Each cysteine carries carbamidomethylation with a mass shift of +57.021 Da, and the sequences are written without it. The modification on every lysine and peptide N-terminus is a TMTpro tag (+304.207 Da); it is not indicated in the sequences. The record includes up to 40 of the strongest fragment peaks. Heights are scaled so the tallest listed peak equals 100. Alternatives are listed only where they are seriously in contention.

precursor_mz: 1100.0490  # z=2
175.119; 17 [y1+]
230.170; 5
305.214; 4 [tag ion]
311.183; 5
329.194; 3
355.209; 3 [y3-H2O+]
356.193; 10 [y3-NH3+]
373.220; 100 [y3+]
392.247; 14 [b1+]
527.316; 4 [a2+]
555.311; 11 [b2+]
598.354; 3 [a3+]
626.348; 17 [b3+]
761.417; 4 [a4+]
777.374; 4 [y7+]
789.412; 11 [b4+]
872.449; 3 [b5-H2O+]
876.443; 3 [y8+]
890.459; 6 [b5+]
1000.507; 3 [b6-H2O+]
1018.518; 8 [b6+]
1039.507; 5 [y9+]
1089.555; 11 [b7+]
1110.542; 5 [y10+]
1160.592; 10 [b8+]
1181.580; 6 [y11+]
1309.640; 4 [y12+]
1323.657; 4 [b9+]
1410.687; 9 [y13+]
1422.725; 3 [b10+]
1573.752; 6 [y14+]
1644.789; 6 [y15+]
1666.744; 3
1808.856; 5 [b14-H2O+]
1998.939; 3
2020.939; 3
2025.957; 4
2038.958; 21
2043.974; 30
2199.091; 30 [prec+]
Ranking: {"SYAYTQAAYVTTSDPTR": 0.99}
Modified residues: only the fixed ones; Formula: C91[13C]7H148N22[15N]2O33; Error: +0.8 ppm; Explained intensity: 81%; Backbone bonds with an ion: 12 of 16; Residues whose order the peaks leave open: T11-D14, P15-T16

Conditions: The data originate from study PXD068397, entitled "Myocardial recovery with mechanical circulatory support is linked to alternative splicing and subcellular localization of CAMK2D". Organism of origin: Homo sapiens. Proteins were digested with trypsin. MS/MS acquired on Q Exactive HF-X. Fragment m/z values are singly charged equivalents where a charge could be assigned, and as recorded otherwise.